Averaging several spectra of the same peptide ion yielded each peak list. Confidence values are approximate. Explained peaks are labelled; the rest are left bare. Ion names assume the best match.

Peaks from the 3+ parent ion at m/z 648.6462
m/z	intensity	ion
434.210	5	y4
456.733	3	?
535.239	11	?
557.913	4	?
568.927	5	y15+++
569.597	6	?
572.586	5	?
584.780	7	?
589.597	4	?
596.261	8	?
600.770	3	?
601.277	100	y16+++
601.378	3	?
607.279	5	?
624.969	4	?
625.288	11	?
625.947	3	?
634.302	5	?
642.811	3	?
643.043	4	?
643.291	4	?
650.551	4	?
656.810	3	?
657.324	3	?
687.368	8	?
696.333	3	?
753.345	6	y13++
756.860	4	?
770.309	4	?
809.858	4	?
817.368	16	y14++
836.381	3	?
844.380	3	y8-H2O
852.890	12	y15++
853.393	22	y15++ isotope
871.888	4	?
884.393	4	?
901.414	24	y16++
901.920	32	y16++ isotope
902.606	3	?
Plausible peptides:
- AAPAQDKDREEVAEMAGR (probable)
PTMs: none
Elemental formula: C78H130N26O30S
Explained intensity: 61%

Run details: Taxon: Zea mays. Spectra were acquired by CID fragmentation.